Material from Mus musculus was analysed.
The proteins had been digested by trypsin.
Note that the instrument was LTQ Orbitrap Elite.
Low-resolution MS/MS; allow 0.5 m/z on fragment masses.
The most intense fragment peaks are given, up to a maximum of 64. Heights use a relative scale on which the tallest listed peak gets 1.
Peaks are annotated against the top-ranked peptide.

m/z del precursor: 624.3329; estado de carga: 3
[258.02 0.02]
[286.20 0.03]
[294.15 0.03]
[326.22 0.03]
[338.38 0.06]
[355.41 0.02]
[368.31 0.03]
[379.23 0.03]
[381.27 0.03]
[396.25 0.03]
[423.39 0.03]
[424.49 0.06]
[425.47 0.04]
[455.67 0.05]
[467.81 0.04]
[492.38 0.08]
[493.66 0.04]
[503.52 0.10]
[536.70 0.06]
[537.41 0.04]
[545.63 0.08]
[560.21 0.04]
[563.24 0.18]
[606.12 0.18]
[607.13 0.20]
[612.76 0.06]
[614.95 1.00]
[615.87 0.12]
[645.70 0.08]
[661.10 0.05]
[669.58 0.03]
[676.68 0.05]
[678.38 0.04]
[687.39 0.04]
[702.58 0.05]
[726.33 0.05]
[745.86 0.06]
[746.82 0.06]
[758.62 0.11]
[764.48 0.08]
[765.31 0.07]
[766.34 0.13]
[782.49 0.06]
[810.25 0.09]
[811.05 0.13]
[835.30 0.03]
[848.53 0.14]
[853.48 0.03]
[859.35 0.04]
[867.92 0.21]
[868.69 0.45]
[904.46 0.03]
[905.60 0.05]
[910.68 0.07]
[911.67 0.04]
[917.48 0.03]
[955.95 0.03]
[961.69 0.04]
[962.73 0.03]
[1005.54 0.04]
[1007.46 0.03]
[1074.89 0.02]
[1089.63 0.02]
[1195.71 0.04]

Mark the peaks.
- 492.38: y4
- 848.53: y8
- 961.69: y9 +L
- 1089.63: y10 +Q
- 702.58: y13^2 +NSI
- 810.25: y15^2 +ES
- 867.92: y16^2 +D
- 381.27: b3 +K(+8.01)DE
- 782.49: b7
- 1195.71: b11
- 764.48: b7-H2O
- 1005.54: b9-H2O
- 503.52: b9-H2O^2
- 563.24: b16^3 or y5
- 962.73: y9 iso1

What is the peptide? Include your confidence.
K(+8.01)DESNSIQLGDLAGNK(+8.01)R(+10.01) [very strong, 99%]